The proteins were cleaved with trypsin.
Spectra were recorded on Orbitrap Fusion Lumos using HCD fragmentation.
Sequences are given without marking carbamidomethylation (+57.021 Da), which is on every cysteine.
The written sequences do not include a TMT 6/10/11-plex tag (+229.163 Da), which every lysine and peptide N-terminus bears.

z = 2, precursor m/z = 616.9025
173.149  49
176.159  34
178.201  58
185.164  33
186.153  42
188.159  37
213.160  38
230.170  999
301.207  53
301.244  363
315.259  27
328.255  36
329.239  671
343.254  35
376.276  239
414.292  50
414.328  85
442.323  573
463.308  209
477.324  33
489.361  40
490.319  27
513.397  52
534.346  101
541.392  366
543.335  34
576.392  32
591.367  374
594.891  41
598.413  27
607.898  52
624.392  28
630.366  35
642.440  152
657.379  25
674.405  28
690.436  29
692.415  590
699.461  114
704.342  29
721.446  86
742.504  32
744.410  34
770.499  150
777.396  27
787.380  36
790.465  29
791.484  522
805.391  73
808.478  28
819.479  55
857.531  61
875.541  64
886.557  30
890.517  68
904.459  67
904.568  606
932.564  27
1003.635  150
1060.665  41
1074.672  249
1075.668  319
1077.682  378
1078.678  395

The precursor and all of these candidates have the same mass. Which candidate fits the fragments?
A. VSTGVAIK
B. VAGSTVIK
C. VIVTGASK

It is C, VIVTGASK. How many b and y ions does each candidate match? 5 for A, 5 for B and 14 for C.

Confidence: 0.99
Peak labels: 185.164 [internal IV-CO], 213.160 [internal IV], 230.170 [intact tag], 301.244 [a1+], 329.239 [b1+], 376.276 [y1+], 414.328 [a2+], 442.323 [b2+], 463.308 [y2+], 513.397 [a3+], 534.346 [y3+], 541.392 [b3+], 591.367 [y4+], 607.898 [precursor-H2O++], 642.440 [b4+], 674.405 [y5-H2O+], 692.415 [y5+], 699.461 [b5+], 742.504 [a6+], 770.499 [b6+], 791.484 [y6+], 857.531 [b7+], 886.557 [y7-H2O+], 904.568 [y7+]
Probable second peptide in the scan: AIESINK, charge 2, m/z 616.88; its peaks: 414.292 [b2+], 490.319 [y2+], 543.335 [b3+], 630.366 [b4+], 690.436 [y4+], 819.479 [y5+], 932.564 [y6+]